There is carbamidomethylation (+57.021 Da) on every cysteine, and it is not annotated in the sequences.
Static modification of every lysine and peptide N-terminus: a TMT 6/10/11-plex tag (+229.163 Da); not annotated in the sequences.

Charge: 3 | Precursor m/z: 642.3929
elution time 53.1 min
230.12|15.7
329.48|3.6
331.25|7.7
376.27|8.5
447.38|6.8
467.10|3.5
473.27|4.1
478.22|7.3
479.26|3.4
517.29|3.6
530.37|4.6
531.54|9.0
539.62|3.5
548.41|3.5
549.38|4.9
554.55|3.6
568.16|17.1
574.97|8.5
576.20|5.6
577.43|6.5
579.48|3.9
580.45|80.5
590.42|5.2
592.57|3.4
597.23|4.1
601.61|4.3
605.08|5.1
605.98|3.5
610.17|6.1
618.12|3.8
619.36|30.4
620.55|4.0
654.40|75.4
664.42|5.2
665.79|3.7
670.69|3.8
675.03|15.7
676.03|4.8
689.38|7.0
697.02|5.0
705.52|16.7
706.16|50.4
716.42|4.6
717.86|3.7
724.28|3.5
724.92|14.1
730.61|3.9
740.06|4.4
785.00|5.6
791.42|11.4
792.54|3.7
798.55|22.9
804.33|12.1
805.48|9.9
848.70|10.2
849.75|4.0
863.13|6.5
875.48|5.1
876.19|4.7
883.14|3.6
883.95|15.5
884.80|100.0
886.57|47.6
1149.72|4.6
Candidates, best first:
  TFVSLKGDATAK, near certain, 99%
Monoisotopic mass: 1924.1602 Da
Precursor error: -1.7 ppm
Explained intensity: 23%
Bonds covered: 10 of 11
Protein match: Uncharacterized protein (PCAL00307_LOCUS6527, A0A7S3ZQY7)
Taxon: Pelagomonas calceolata
Neutral mass: 1924.157 Da
Order not shown by the fragments: G7-D8
Marked peaks: {"y_1 +K": 376.27, "y_2 +A": 447.38, "y_3 +T": 548.41, "y_4 +A": 619.36, "y_6 +GD": 791.42, "y_7(2+) +K": 574.97, "y_9(2+) +SL": 675.03, "y_10(2+) +V": 724.92, "b_1 +T": 331.25, "b_2 +F": 478.22, "b_3 +V": 577.43, "b_4 +S": 664.42, "b_6(2+) +LK": 568.16, "b_9(2+) +GDA": 689.38, "b_10(2+) +T": 740.06, "y_3-H2O": 530.37, "y_5-H2O": 716.42, "a_3": 549.38, "y_4 M+1": 620.55, "y_6 M+1": 792.54}

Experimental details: Source species: Pelagomonas calceolata. The sample: strain: CCMP1756; material: cells; medium: Aquil synthetic seawater; mixed conditions: iron replete, deplete and resupply at high and low light, day and night, plus pooled reference; fraction: 10. Proteolytic enzyme: trypsin. The instrument was LTQ Orbitrap Velos, and the fragmentation method was CID. Fragment masses are of low resolution, good to about 0.5 m/z.